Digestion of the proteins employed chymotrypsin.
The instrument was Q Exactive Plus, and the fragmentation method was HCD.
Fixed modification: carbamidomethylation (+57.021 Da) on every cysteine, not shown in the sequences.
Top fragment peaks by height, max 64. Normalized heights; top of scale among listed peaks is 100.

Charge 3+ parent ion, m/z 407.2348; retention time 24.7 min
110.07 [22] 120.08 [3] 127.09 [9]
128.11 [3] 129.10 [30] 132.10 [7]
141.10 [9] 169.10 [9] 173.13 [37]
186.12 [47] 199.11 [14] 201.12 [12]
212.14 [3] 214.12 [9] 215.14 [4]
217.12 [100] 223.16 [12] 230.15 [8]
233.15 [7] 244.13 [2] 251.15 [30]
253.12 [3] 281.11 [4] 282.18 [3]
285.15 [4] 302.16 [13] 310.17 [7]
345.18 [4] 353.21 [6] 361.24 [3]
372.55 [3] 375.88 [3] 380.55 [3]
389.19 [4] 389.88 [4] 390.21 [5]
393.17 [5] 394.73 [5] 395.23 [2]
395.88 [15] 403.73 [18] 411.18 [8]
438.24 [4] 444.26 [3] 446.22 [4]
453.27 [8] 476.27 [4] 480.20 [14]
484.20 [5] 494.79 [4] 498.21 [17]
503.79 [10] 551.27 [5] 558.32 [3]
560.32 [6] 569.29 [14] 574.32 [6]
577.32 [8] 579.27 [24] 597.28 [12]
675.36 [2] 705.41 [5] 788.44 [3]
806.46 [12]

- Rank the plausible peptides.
  NVTVTKTDKTL
Conf.: 99%

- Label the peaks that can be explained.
  186.12 is a2, 403.73 is y7^2, 806.46 is y7, 503.79 is y9^2, 214.12 is b2, 577.32 is y5, 453.27 is y8^2, 233.15 is y2, 132.10 is y1, 353.21 is y6^2, 394.73 is y7-H2O^2, 705.41 is y6, 494.79 is y9-H2O^2, 446.22 is internal TKTD, 345.18 is internal KTD, 476.27 is y4, 215.14 is y2-H2O, 444.26 is y8-H2O^2, 361.24 is y3, 788.44 is y7-H2O, 395.23 is y7-NH3^2